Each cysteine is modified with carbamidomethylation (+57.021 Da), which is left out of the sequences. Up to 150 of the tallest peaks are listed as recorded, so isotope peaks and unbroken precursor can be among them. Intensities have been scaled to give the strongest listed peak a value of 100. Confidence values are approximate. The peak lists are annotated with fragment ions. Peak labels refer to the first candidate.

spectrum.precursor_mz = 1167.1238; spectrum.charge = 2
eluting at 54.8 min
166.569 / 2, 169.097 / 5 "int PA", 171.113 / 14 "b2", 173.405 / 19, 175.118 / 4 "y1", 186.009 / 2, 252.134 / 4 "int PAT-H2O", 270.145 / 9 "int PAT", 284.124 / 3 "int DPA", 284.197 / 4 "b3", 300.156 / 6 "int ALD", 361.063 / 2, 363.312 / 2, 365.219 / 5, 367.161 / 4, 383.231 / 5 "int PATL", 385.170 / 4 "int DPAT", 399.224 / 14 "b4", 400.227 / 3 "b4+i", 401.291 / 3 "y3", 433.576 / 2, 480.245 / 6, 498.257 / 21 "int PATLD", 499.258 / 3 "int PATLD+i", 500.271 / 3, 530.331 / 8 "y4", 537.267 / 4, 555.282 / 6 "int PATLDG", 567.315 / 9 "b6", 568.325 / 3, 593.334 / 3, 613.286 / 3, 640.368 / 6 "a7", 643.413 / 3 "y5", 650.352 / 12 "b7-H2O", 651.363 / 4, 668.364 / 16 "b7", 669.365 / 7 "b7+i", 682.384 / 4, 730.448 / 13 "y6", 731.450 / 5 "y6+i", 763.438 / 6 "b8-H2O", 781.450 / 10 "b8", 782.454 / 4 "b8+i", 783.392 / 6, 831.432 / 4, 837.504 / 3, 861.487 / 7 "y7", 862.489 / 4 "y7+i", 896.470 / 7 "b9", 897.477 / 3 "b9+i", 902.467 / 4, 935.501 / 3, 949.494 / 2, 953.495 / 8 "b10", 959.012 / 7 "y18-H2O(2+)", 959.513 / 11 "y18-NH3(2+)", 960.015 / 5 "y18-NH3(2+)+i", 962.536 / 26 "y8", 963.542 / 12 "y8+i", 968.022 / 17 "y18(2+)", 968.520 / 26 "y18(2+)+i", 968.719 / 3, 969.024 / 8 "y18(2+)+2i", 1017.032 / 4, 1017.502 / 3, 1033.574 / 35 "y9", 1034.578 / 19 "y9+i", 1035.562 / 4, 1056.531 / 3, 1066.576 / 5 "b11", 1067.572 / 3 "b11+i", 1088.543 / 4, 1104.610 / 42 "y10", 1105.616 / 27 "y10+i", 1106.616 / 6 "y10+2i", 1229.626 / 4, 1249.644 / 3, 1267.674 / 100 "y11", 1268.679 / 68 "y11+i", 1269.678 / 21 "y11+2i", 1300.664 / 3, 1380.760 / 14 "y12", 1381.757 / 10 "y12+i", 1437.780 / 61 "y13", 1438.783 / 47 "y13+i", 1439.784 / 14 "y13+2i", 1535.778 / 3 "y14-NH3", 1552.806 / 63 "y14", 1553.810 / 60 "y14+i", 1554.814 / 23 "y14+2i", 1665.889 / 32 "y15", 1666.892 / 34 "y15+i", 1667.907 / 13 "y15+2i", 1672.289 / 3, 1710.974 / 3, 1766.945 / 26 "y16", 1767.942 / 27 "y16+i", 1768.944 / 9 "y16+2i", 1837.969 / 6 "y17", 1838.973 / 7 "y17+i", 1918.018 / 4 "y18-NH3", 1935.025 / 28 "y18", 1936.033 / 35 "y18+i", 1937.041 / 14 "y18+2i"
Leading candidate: VALDPATLDGIYAATMSIELLR - very high
Elemental formula: C104H173N25O33S; Calculated monoisotopic mass: 2332.2348 Da; Precursor mass error: -0.8 ppm; Explained intensity: 90%; Bond coverage: 19 of 21; Protein: Leucine-binding protein domain-containing protein (FEAC_01550, A0A0D8FY18); Location: 303-324; Taxon: Ferrimicrobium acidiphilum; Neutral mass: 2332.233 Da

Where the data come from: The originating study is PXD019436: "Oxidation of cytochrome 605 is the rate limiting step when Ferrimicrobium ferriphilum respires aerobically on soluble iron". Organism(s): Ferrimicrobium acidiphilum DSM 19497. Sample conditions: strain: DSM 19497; material: cells. Enzyme: trypsin. Acquisition: HCD on Orbitrap Fusion.